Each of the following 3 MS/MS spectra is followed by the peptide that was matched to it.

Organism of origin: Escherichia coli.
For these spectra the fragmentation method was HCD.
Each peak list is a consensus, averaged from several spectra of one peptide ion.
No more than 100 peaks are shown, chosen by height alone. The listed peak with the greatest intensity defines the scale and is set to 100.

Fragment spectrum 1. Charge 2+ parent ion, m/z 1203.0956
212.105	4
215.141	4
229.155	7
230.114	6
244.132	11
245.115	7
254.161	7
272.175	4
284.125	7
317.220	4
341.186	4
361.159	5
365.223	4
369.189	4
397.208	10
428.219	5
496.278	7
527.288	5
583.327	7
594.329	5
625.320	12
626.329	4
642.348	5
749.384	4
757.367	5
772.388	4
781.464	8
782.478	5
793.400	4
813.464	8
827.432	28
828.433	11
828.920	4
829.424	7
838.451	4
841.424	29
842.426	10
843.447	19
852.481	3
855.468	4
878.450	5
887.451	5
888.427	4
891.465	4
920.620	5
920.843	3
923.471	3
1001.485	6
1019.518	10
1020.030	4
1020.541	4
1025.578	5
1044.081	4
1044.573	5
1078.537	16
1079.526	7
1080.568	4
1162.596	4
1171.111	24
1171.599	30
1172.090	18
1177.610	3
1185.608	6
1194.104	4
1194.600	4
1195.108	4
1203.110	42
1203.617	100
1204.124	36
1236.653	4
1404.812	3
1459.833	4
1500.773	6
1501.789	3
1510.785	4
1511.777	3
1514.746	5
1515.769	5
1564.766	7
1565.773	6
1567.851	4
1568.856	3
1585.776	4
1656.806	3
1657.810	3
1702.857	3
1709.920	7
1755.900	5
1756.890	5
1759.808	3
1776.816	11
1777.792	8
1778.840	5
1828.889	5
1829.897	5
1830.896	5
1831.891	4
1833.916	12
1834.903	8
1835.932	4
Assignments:
254.161	b2
317.220	y3
341.186	a3
369.189	b3
749.384	y7
793.400	b14 2+
828.920	b15 2+
829.424	b15 2+ M+1
841.424	b7
842.426	b7 M+1
878.450	b16 2+
888.427	y17-NH3 2+
891.465	y9
1171.111	precursor-CH4SO 2+
1171.599	precursor-CH4SO 2+ M+1
1172.090	precursor-CH4SO 2+ M+2
1194.104	precursor-H2O 2+
1194.600	precursor-H2O 2+ M+1
1195.108	precursor-H2O 2+ M+2
1203.110	precursor 2+
1203.617	precursor 2+ M+1
1204.124	precursor 2+ M+2
1236.653	b11
1500.773	y15-CH4SO
1501.789	y15-CH4SO M+1
1514.746	b13
1515.769	b13 M+1
1564.766	y15
1565.773	y15 M+1
1585.776	b14
1656.806	b15
1657.810	b15 M+1
1755.900	b16
1756.890	b16 M+1
Putative peptide: RPDLMIDGPLQYDAAVM[Oxidation]ADVAK
Match probability: 0.90
Lower-ranked matches: none in contention
Source protein: Phosphate acetyltransferase (pta, P0A9M8)

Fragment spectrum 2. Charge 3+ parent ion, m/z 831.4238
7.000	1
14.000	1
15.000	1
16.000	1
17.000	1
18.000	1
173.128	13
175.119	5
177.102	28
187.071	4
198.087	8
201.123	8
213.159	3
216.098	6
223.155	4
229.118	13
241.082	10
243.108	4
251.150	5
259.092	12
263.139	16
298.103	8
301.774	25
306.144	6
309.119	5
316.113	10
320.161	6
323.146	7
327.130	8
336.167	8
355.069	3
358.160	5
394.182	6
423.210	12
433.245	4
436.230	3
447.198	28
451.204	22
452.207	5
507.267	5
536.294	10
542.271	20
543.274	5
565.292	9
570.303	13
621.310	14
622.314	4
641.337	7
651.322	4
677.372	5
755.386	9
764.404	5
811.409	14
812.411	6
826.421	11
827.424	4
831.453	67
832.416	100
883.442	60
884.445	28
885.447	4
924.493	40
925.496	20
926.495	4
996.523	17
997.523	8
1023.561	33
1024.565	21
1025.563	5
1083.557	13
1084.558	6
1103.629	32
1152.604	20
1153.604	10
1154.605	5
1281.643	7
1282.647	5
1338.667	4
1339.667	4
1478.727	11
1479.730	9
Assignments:
173.128	internal SI-CO
187.071	internal EG
198.087	internal GAS-H2O
201.123	internal SI
213.159	internal IV
216.098	internal GAS
223.155	internal HI-CO
229.118	internal VE
241.082	internal EE-H2O
243.108	internal GAN
251.150	internal HI
259.092	internal EE
263.139	y2
298.103	internal EEG-H2O
306.144	b3
316.113	internal EEG
320.161	y3
323.146	internal NAH
336.167	internal HPT
358.160	internal VEE
394.182	internal ANAH
433.245	y4
436.230	internal NAHI
542.271	b5
543.274	b5 M+1
570.303	y5
621.310	b6-H2O
622.314	b6-H2O M+1
641.337	y6
755.386	y7
811.409	b8
812.411	b8 M+1
826.421	y8
827.424	y8 M+1
883.442	y9
884.445	y9 M+1
885.447	y9 M+2
924.493	b9
925.496	b9 M+1
926.495	b9 M+2
996.523	y10
997.523	y10 M+1
1023.561	b10
1024.565	b10 M+1
1025.563	b10 M+2
1083.557	y11
1084.558	y11 M+1
1152.604	b11
1153.604	b11 M+1
1154.605	b11 M+2
1281.643	b12
1282.647	b12 M+1
1338.667	b13
1339.667	b13 M+1
1478.727	b15-H2O
1479.730	b15-H2O M+1
Putative peptide: SAFVHPTAIVEEGASIGANAHIGPF
Match probability: 0.99
Lower-ranked matches: none in contention
Source protein: Acyl-[acyl-carrier-protein]--UDP-N-acetylglucosamine O-acyltransferase (lpxA, P0A722)

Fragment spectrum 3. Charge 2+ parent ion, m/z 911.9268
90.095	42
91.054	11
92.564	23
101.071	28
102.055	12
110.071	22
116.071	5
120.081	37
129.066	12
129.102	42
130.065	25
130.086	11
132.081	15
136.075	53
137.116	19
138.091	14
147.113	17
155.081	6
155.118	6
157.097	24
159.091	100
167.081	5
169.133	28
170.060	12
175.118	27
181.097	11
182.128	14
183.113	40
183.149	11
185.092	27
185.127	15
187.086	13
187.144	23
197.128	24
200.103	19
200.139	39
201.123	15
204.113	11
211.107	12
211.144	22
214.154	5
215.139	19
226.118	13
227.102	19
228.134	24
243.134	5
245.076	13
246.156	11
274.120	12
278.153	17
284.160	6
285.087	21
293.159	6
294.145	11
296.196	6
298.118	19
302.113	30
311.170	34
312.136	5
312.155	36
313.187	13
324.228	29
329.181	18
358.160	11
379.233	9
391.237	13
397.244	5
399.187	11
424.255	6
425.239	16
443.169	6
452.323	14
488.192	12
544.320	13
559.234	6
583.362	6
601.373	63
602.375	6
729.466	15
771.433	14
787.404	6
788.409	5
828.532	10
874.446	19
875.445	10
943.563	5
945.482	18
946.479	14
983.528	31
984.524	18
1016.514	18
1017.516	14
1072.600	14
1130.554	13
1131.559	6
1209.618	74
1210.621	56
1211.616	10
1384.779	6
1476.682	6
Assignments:
102.055	imm. E
120.081	imm. F
157.097	a2
167.081	b2-H2O
175.118	y1
185.092	b2
284.160	b3
399.187	b4
771.433	y7
874.446	y8
875.445	y8 M+1
945.482	y9
946.479	y9 M+1
1016.514	y10
1017.516	y10 M+1
1130.554	y11
1131.559	y11 M+1
Putative peptide: SPVDM[Oxidation]FNAACGPESLIR
Match probability: 0.90
Lower-ranked matches: none in contention
Source protein: Inner membrane protein YagU (yagU, P0AAA1)